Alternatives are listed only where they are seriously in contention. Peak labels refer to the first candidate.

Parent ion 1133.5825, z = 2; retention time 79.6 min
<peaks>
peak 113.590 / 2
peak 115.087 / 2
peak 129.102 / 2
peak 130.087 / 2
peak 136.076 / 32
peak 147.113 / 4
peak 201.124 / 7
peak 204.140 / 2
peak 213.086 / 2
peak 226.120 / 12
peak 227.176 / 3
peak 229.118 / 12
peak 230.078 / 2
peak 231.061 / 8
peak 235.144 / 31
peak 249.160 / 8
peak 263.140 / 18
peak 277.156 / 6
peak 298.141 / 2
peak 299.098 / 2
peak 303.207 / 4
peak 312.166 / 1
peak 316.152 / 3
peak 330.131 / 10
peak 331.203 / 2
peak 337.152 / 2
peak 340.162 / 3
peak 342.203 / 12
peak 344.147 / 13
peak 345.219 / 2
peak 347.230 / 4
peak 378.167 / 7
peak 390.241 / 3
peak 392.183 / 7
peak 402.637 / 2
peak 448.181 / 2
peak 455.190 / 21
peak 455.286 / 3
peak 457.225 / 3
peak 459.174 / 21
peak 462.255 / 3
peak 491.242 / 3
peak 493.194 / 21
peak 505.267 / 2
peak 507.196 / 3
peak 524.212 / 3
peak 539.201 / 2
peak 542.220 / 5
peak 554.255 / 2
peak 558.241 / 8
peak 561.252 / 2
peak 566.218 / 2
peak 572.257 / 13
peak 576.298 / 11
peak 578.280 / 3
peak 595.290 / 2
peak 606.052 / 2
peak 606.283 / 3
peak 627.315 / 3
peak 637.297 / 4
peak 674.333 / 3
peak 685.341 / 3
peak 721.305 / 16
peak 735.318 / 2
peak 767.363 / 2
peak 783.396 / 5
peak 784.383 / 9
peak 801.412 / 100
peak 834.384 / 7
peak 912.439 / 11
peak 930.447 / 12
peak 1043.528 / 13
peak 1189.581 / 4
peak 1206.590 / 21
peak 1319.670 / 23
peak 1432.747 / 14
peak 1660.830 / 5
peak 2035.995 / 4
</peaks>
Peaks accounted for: 147.113 -> y1, 347.230 -> y3, 462.255 -> y4, 576.298 -> y5, 801.412 -> y7, 930.447 -> y8, 1043.528 -> y9, 1206.590 -> y10, 1319.670 -> y11, 1432.747 -> y12, 263.140 -> b2, 378.167 -> b3, 493.194 -> b4, 606.283 -> b5, 721.305 -> b6, 834.384 -> b7, 129.102 -> y1-H2O, 130.087 -> y1-NH3, 783.396 -> y7-H2O, 784.383 -> y7-NH3, 912.439 -> y8-H2O, 1189.581 -> y10-NH3, 595.290 -> y10-NH3++, 235.144 -> a2, 578.280 -> a5, 201.124 -> int. SI, 226.120 -> int. PQ, 227.176 -> int. II, 229.118 -> int. DI, 230.078 -> int. ND, 231.061 -> int. DD, 249.160 -> int. LY-CO, 277.156 -> int. LY, 298.141 -> int. DSI-H2O, 316.152 -> int. DSI, 330.131 -> int. VDD, 340.162 -> int. PQN, 342.203 -> int. IDI, 344.147 -> int. DDI, 390.241 -> int. ILY, 455.190 -> int. PQND, 455.286 -> int. IDII, 459.174 -> int. DDID, 542.220 -> int. PQNDS, 136.076 -> Imm-Y
Sequences that fit:
  YVDDIDIILYLEPQNDSIK (0.99)
Modified residues: none
Formula: C103H160N22O35
Precursor error: +3.9 ppm
Intensity explained: 84%
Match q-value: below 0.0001
Neutral mass: 2265.150 Da

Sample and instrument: Sample details: material: cell pellet. For digestion, trypsin was used. What were the spectra measured on? Q Exactive.